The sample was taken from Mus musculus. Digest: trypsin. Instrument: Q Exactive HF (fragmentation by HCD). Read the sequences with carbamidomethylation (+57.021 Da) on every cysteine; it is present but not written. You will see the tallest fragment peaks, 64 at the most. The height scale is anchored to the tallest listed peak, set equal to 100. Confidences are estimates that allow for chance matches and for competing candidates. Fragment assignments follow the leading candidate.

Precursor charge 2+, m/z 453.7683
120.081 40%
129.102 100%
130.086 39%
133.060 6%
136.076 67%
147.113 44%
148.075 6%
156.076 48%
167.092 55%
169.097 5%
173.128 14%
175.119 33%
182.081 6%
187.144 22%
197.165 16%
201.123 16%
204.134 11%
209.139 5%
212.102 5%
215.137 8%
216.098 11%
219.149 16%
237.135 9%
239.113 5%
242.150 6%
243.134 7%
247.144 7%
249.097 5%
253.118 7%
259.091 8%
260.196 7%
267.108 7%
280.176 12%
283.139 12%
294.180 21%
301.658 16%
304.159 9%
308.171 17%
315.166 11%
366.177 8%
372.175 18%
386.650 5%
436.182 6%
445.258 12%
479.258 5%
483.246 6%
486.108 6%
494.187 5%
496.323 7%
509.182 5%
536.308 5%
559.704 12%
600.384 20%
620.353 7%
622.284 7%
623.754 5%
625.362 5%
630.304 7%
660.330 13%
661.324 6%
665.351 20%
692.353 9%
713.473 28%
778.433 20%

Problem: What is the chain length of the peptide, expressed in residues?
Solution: Its length is 7 residues.

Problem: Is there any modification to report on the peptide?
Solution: No reportable modification.

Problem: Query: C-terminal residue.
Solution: It is lysine (K).

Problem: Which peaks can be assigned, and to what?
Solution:
147.113 y1+ +K
294.180 y2+ +F
536.308 y4+ +EI
665.351 y5+ +E
778.433 y6+ +I
129.102 y1-H2O+
130.086 y1-NH3+
483.246 b4-NH3+
445.258 p-NH3++
372.175 IEE internal
120.081 immonium F

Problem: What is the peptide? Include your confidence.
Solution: KIEEIFK
Certainty: 95%

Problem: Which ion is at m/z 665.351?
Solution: m/z 665.351, ion y5+, the last 5 residues (EEIFK), charge 1+.

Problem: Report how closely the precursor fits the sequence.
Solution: Computed m/z 453.7684, giving -0.2 ppm error.

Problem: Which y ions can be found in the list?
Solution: y1, y2, y4, y5 and y6.